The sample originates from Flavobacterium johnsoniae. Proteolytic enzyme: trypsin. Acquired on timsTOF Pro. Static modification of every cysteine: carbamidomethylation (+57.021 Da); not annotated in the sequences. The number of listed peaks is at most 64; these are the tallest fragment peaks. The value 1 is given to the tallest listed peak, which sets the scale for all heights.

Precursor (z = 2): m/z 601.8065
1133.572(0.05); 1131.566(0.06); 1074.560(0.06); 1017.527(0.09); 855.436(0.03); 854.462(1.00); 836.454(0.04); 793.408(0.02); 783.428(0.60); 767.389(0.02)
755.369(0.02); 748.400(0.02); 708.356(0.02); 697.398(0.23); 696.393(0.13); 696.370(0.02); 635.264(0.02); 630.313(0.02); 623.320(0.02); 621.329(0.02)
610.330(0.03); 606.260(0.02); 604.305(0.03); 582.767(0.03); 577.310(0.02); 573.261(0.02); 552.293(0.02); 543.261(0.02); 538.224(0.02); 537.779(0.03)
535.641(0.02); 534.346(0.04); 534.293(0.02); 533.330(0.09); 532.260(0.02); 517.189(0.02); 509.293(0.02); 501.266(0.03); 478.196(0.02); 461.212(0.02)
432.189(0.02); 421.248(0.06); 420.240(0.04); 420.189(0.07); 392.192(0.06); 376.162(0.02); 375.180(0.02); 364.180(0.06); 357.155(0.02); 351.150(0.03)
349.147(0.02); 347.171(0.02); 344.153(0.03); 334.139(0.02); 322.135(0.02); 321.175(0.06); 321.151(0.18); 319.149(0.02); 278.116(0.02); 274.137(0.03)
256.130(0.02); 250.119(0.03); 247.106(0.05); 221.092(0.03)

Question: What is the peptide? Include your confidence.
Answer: AGGYASYLVSSK
Match probability: 99%

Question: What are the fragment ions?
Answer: 321.175 y3, 420.240 y4, 533.330 y5, 696.393 y6, 783.428 y7, 854.462 y8, 1017.527 y9, 1074.560 y10, 537.779 y10 2+, 1131.566 y11, 349.147 b4, 420.189 b5, 836.454 y8-H2O, 392.192 a5, 221.092 internal GY, 256.130 internal VSS-H2O, 274.137 internal VSS, 278.116 internal GGY

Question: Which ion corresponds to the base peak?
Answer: It is y8 at m/z 854.462: the last 8 residues (ASYLVSSK), charge 1+.

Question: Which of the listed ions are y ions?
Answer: y3, y4, y5, y6, y7, y8, y9, y10 and y11.